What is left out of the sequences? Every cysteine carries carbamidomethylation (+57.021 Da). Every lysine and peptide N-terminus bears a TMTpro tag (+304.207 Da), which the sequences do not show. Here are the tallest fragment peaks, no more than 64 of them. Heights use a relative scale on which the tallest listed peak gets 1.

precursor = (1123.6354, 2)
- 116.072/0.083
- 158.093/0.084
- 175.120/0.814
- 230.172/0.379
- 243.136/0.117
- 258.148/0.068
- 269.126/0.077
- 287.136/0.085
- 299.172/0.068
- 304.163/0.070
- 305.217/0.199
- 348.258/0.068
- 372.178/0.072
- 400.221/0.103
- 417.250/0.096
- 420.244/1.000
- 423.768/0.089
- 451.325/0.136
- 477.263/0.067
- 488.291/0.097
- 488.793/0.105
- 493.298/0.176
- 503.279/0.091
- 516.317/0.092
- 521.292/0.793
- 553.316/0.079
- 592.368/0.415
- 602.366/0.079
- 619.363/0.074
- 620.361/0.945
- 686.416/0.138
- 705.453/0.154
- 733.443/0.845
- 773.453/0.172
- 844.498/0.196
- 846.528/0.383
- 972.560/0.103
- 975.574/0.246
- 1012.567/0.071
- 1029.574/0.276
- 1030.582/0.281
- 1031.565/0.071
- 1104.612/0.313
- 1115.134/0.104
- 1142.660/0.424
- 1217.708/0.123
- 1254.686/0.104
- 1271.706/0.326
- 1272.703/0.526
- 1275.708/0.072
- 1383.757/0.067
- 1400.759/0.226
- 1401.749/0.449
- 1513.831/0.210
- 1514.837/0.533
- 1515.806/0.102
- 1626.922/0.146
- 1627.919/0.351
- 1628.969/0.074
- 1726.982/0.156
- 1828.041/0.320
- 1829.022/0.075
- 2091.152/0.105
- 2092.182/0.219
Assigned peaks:
| m/z | ion |
|---|---|
| 175.12 | y1 |
| 304.16 | y2 |
| 417.25 | y3 |
| 516.32 | y4 |
| 686.42 | y6 |
| 773.45 | y7 |
| 844.50 | y8 |
| 972.56 | y9 |
| 1029.57 | y10 |
| 1142.66 | y11 |
| 1271.71 | y12 |
| 1400.76 | y13 |
| 1513.83 | y14 |
| 1626.92 | y15 |
| 420.24 | b1 |
| 521.29 | b2 |
| 620.36 | b3 |
| 733.44 | b4 |
| 846.53 | b5 |
| 975.57 | b6 |
| 1104.61 | b7 |
| 1217.71 | b8 |
| 158.09 | y1-NH3 |
| 287.14 | y2-NH3 |
| 400.22 | y3-NH3 |
| 1254.69 | y12-NH3 |
| 503.28 | b2-H2O |
| 493.30 | a2 |
| 592.37 | a3 |
| 705.45 | a4 |
| 1115.13 | prec-NH3^2 |
| 243.14 | internal-LE |
| 258.15 | internal-SGL |
| 299.17 | internal-LGQ |
| 372.18 | internal-LEE |
| 305.22 | tag ion |
| 1030.58 | y10+i |
Putative peptide: DTVLLEELGQASGLVLER
Match probability: 0.99
Molecular formula: C92[13C]7H169N23[15N]2O33
Monoisotopic mass: 2245.2490 Da
Precursor error: +3.2 ppm
Share of listed intensity explained: 69%
Bonds covered: 16 of 17
Protein: Methyltransferase-like 26 (Mettl26, Q9DCS2)
Residues: 171-188
Order not shown by the fragments: G13-L14

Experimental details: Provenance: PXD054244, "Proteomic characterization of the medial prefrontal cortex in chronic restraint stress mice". This sample is of Mus musculus origin. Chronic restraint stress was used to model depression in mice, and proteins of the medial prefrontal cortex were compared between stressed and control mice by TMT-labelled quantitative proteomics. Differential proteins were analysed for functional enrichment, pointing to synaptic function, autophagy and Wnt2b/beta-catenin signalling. Sample conditions: material: medial prefrontal cortex. Peptides were produced with trypsin as the protease. Analysis was carried out on Orbitrap Fusion Lumos.